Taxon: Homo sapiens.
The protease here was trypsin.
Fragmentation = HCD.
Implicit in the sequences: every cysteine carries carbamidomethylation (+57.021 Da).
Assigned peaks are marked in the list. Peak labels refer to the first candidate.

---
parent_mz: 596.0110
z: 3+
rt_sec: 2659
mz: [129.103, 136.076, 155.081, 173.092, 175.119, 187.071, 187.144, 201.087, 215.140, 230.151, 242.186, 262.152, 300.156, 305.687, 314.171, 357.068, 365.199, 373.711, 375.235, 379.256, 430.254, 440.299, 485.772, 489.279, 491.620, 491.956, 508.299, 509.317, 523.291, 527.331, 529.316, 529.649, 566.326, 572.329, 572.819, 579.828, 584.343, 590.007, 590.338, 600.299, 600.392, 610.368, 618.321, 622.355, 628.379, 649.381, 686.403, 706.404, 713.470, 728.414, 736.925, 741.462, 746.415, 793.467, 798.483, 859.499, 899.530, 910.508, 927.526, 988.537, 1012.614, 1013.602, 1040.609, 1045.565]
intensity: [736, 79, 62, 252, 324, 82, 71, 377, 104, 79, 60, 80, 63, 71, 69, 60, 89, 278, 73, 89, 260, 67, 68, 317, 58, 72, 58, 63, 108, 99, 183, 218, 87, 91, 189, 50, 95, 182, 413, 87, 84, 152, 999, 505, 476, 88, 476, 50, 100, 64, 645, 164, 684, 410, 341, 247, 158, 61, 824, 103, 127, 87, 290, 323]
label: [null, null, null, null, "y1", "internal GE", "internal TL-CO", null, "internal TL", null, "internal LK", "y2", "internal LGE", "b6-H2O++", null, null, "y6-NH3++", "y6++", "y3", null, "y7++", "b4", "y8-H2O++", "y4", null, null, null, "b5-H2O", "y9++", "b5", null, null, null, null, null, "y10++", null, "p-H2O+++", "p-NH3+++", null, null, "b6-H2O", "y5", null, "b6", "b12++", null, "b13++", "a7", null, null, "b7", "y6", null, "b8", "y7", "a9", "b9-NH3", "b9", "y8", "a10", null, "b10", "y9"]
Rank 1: RLGLSTLGELKQ[+0.9840]NLSR (confidence 98%)
Mods: deamidation on Q12; Chemical formula: C76H136N24O25; Monoisotopic mass: 1785.0108 Da; Backbone bonds with an ion: 12 of 15; Source protein: Tumor protein D54 (TPD52L2, O43399); Residues: 80-95; Measured neutral mass: 1785.011 Da; Stretches of unproven order: R1-L4